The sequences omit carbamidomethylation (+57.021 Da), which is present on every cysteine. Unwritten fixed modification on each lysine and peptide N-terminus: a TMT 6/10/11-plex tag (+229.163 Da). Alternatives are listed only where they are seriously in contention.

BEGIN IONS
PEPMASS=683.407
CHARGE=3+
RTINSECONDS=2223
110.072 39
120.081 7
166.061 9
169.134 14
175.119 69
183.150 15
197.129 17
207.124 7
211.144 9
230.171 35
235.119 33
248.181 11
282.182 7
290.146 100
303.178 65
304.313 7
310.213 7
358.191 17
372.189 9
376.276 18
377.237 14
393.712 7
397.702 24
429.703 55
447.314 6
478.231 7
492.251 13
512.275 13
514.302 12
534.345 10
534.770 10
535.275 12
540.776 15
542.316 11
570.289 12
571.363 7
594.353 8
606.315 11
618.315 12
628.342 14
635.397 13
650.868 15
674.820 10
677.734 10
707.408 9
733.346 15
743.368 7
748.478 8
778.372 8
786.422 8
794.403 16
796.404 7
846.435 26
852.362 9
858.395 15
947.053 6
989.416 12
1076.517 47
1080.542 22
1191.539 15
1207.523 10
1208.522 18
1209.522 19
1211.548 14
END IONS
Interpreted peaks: whole tag = 230.171, y1 = 376.276, y2 = 447.314, y3 = 534.345, y4 = 635.397, b7²⁺ = 650.868, precursor-NH3³⁺ = 677.734, b8²⁺ = 707.408, y5 = 748.478
Call: DKPIEMQLTSAK, fairly confident, 90%
Modified residues: only the fixed ones | Monoisotopic mass: 2047.1956 Da | Share of listed intensity explained: 11% | Bonds covered: 5 of 11 | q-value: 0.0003 | Observed mass: 2047.199 Da | Residues whose order the peaks leave open: D1-Q7
Further peaks fit a co-eluting peptide: SAM(ox)AHDPIAPVLSDPHLDTVDQR (4+), giving y1 = 175.119, y2 = 303.178, b3 = 535.275, b4 = 606.315, y6 = 733.346, b5 = 743.368, y7 = 846.435, b6 = 858.395, y9 = 1080.542

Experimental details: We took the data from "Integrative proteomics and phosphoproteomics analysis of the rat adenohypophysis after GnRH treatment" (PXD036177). organism=Rattus norvegicus. Conditions of this sample: material: adenohypophysis; multiplexed conditions: negative control and GnRH (gonadorelin) treated. Proteins were proteolysed with trypsin. Spectra from Q Exactive HF, fragmentation method HCD.